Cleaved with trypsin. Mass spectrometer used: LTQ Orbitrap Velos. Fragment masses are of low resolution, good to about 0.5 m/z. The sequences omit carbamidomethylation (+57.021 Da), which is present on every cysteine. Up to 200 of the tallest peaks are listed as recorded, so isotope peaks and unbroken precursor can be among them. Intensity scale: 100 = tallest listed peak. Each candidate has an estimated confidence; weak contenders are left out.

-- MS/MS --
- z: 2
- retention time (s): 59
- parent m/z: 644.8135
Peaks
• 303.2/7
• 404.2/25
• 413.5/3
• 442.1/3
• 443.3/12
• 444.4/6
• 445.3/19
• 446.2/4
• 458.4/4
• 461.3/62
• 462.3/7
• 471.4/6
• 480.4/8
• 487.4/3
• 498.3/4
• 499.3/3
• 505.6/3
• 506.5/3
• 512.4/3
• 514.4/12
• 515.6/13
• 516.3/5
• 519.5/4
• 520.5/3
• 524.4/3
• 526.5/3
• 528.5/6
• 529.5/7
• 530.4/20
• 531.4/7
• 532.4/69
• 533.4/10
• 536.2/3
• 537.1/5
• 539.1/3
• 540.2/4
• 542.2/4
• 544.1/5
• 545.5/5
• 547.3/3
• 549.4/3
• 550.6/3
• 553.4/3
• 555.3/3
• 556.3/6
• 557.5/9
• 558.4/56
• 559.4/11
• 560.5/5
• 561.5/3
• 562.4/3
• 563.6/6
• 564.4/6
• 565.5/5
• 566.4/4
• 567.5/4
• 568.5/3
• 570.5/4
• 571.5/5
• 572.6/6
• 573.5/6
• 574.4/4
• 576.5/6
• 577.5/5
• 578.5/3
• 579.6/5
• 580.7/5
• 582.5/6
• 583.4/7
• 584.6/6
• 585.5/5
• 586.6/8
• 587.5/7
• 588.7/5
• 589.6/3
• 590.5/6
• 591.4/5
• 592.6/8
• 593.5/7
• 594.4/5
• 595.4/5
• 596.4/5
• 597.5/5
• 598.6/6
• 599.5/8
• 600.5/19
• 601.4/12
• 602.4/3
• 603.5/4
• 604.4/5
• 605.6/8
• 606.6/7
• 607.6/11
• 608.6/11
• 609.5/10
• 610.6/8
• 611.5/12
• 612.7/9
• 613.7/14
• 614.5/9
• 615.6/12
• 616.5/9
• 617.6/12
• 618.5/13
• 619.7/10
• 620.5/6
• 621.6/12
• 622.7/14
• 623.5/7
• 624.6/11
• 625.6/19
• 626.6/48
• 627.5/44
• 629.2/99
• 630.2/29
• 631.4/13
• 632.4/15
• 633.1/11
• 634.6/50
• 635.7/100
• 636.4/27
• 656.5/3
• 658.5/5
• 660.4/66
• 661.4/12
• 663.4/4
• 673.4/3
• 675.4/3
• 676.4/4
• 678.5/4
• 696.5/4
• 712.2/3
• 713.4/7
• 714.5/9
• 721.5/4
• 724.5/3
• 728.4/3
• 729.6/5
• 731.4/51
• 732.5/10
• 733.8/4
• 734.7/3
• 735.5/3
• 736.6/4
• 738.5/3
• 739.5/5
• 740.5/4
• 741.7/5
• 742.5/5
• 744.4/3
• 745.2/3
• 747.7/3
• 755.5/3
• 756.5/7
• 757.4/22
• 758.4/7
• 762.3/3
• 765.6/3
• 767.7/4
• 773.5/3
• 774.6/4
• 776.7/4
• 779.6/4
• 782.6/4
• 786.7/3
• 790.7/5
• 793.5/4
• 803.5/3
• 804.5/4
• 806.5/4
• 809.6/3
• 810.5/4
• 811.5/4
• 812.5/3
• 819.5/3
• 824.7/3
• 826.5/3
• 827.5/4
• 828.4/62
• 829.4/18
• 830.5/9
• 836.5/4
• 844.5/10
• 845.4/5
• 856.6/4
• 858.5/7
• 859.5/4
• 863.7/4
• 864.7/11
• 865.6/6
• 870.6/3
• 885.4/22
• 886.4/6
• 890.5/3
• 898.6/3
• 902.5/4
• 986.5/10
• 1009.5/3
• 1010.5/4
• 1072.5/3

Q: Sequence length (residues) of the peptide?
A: The peptide has 12 residues.

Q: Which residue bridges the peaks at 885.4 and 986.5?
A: The spacing comes out at 101.1. That corresponds to threonine (T), residue mass 101.0.

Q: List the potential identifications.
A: [-17.0265]-QFADLAQAGTQR
Confidence: high

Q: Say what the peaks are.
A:
303.2	y2
404.2	y3
443.3	y4-H2O
445.3	b4
446.2	b4 13C
461.3	y4
462.3	y4 13C
530.4	a5
532.4	y5
533.4	y5 13C
558.4	b5
559.4	b5 13C
635.7	prec-H2O²⁺
660.4	y6
661.4	y6 13C
731.4	y7
732.5	y7 13C
757.4	b7
758.4	b7 13C
828.4	b8
829.4	b8 13C
844.5	y8
845.4	y8 13C
885.4	b9
886.4	b9 13C
986.5	b10

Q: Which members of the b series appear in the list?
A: b4, b5, b7, b8, b9 and b10.

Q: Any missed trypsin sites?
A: It has none.

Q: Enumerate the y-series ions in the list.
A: y2, y3, y4, y5, y6, y7 and y8.